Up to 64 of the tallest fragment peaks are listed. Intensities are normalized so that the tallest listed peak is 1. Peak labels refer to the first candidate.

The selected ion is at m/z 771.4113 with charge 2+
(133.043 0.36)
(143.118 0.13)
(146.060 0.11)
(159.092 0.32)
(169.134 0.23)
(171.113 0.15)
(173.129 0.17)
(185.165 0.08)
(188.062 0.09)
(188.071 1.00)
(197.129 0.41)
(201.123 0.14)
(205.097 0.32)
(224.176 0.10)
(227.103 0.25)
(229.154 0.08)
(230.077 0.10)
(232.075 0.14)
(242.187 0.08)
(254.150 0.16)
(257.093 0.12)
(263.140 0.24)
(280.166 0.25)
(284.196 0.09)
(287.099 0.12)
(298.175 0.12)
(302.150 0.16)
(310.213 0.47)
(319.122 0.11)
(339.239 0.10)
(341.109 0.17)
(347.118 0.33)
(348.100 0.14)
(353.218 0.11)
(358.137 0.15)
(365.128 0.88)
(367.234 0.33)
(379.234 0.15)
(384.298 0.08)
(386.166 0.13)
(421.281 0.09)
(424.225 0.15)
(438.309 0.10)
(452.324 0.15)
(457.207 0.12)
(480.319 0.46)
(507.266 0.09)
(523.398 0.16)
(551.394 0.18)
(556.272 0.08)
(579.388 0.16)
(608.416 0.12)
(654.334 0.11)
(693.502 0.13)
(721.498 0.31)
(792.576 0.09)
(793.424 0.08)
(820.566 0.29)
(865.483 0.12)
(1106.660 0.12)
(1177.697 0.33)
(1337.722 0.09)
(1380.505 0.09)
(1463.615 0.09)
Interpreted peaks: y1 205.097, y2 365.128, b2 242.187, b3 339.239, b4 438.309, b5 551.394, b6 608.416, b7 721.498, b8 820.566, b11 1106.660, b12 1177.697, b13 1337.722, y2-H2O 347.118, b2-H2O 224.176, b4-NH3 421.281, a5 523.398, a7 693.502, a8 792.576, internal-IGI 284.196, internal-GND 287.099, internal-LPV 310.213, internal-GNDA 358.137, internal-PVIG 367.234, internal-VGND 386.166, internal-PVIGI 480.319, internal-PVIGIV 579.388, Imm-C(cam) 133.043, Imm-W 159.092
ID: KLPVIGIVGNDAC[Carbamidomethyl]W - very high
Theoretical neutral mass: 1540.8072 Da
Precursor mass error: +0.6 ppm
Intensity explained: 52%
Bond coverage: 10 of 13
Species: Caenorhabditis elegans
Precursor neutral mass: 1540.808 Da
Cleavage: one end was not made by the enzyme
Order not shown by the fragments: K1-L2, G9-D11

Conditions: Sample species: Caenorhabditis elegans. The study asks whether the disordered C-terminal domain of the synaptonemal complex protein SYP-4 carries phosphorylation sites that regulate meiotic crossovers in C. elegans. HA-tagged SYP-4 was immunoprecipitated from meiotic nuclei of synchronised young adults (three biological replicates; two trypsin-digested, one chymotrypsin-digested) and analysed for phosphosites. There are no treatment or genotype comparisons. Conditions of this sample: strain: syp-4::ha(ie29); gfp::cosa-1(meIs8); genotype: HA-tagged SYP-4, GFP-tagged COSA-1; material: meiotic nuclei from germline; time: young adult (48 hours after L1); medium: peptone-enriched nematode growth medium with E. coli OP50; treatment: bait: anti-HA antibody (SYP-4::HA); extract: anti-HA immunoprecipitation, in-gel digestion. The protease used was chymotrypsin.